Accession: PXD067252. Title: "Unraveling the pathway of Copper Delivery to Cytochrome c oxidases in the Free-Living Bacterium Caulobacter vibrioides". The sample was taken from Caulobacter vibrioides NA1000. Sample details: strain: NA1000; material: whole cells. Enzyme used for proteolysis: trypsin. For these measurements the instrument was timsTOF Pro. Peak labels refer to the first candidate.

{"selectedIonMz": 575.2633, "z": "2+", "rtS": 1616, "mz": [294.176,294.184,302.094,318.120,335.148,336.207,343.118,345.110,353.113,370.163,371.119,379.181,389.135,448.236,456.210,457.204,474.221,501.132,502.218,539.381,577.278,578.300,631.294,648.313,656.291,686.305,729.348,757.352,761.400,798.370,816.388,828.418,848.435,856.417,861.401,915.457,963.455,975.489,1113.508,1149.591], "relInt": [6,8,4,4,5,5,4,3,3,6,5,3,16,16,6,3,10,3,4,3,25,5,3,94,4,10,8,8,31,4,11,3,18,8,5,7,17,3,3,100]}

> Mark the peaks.
ion	m/z
y2	335.148
y3	448.236
y4	577.278
y5	648.313
y6	761.400
y7	848.435
y8	963.455
b3	302.094
b4	389.135
b5	502.218
y2-NH3	318.120
y5-NH3	631.294
b4-H2O	371.119
a5	474.221

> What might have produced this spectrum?
GEDSIAELC(+57.02)R
Estimated probability: 99%

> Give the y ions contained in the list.
y2, y3, y4, y5, y6, y7 and y8.

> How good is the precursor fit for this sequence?
Computed m/z 575.2639, giving -1.0 ppm error.